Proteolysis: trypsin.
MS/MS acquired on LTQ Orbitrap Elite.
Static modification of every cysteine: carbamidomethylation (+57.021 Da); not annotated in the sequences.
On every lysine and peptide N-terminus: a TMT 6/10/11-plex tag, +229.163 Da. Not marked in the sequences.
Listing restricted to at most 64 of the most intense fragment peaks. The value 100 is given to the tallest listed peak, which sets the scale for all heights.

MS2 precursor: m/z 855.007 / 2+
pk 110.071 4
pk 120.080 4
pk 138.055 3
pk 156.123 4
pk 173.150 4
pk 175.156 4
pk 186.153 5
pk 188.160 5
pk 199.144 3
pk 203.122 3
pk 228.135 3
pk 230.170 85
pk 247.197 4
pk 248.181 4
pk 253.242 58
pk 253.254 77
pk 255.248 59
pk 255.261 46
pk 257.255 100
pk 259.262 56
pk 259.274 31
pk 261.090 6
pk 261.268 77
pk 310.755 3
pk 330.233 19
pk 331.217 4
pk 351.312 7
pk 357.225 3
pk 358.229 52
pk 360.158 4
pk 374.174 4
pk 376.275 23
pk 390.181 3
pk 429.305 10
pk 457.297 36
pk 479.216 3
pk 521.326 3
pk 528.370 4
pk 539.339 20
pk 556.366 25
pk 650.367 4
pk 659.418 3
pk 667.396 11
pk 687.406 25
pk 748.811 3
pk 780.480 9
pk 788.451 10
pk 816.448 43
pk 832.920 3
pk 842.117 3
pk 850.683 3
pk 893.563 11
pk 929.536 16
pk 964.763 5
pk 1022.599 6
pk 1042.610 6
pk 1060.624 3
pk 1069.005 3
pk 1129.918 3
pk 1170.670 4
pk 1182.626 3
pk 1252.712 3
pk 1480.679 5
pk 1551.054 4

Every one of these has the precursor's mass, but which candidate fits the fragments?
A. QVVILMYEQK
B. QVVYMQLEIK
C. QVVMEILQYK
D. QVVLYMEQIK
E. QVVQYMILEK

C fits best.

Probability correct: 0.99
Peak labels:
  230.170 tag ion
  330.233 a1
  358.229 b1
  360.158 internal VME
  374.174 internal MEI
  376.275 y1
  429.305 a2
  457.297 b2
  521.326 y2-H2O
  528.370 a3
  539.339 y2
  556.366 b3
  650.367 y3-NH3
  667.396 y3
  687.406 b4
  780.480 y4
  788.451 a5
  816.448 b5
  893.563 y5
  929.536 b6
  1022.599 y6
  1042.610 b7
  1170.670 b8
  1252.712 y8